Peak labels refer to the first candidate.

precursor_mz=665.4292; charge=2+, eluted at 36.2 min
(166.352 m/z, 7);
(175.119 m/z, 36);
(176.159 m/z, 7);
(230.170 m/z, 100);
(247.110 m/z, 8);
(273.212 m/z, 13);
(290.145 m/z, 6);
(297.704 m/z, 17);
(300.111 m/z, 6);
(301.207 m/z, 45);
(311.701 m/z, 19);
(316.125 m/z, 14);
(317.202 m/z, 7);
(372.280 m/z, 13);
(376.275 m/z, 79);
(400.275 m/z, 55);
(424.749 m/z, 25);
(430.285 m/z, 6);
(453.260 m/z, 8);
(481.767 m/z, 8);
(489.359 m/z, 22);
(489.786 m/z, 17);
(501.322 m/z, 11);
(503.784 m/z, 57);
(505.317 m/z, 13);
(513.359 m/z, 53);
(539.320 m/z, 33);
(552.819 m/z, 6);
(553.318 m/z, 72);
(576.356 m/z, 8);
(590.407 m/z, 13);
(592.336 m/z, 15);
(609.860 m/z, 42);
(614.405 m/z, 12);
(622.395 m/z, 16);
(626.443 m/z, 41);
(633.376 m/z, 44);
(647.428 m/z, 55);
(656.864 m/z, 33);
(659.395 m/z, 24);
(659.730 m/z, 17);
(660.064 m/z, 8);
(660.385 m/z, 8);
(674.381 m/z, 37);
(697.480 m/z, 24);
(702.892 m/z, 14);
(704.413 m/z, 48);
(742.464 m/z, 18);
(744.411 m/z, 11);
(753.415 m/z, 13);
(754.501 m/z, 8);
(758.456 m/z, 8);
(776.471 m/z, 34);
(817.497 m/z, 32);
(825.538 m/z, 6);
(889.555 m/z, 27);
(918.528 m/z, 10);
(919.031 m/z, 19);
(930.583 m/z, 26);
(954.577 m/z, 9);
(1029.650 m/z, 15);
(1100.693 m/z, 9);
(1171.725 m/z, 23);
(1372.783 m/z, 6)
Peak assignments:
- y1, 376.275
- y2, 505.317
- y3, 576.356
- y4, 633.376
- y5, 704.413
- y6, 817.497
- y7, 930.583
- y8, 1029.650
- b1, 301.207
- b2, 400.275
- b3, 513.359
- b4, 626.443
- b5, 697.480
- b6, 754.501
- b7, 825.538
- b8, 954.577
- a1, 273.212
- a2, 372.280
- intact tag, 230.170
Top hit: [+229.1629]-AVLLAGAEK[+229.1629]
How sure: 99%
Also possible: -
Elemental formula: C55[13C]8H110N12[15N]2O16
Monoisotopic mass: 1328.8433 Da
Error: +0.4 ppm
Backbone bonds with an ion: 8 of 8
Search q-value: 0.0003
Protein's organism: Oceanidesulfovibrio marinus

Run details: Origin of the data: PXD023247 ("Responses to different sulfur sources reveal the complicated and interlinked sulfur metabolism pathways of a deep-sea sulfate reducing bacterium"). The biological source of the sample is Oceanidesulfovibrio marinus. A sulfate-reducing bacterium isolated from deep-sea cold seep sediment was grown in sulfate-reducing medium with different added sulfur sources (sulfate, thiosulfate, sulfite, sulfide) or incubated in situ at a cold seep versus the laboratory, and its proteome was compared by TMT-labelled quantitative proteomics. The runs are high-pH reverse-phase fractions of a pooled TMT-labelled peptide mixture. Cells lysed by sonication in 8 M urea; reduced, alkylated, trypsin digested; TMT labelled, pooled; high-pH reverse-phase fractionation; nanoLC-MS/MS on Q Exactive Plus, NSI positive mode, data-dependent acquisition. Proteins were proteolysed with trypsin. Peptides were fragmented with HCD and the spectra were recorded on Q Exactive Plus.